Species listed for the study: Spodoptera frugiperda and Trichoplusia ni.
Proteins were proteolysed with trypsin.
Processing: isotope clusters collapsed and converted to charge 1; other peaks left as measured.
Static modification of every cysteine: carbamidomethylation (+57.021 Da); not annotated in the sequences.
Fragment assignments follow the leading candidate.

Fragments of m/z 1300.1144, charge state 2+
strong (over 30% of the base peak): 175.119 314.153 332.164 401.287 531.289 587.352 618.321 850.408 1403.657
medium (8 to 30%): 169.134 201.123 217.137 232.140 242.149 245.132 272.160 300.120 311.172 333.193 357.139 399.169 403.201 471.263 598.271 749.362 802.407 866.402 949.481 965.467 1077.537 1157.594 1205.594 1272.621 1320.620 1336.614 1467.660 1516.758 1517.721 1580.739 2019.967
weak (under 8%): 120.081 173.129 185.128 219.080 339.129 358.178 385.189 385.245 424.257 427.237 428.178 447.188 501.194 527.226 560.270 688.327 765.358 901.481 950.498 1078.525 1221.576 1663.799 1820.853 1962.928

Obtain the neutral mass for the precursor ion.
2598.214 Da, which is the difference m/z − 1.00728 multiplied by 2.

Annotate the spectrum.
175.119: y(1), 232.140: y(2), 531.289: y(5), 618.321: y(6), 749.362: y(7), 850.408: y(8), 949.481: y(9), 1077.537: y(10), 1205.594: y(11), 1320.620: y(12), 1467.660: y(13), 1580.739: y(14), 245.132: b(2), 332.164: b(3), 1403.657: y(13)-CH4SO, 1962.928: y(18)-CH4SO, 314.153: b(3)-H2O, 427.237: b(4)-H2O, 217.137: a(2), 173.129: internal SL-CO, 185.128: internal LA, 201.123: internal SL, 219.080: internal MS, 242.149: internal LAG, 272.160: internal SLA, 300.120: internal PSD, 357.139: internal GPSD, 403.201: internal MSLA, 447.188: internal PSDF, 560.270: internal PSDFL, 120.081: immonium F

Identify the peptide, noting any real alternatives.
LMSLAGPSDFLM(ox)DQQVTMSPTTGR
Est. probability: 99%
Alternative assignments: none

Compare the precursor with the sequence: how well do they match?
Compared with the calculated m/z (1300.1137), the error amounts to +0.6 ppm.

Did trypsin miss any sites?
Missed sites: 0.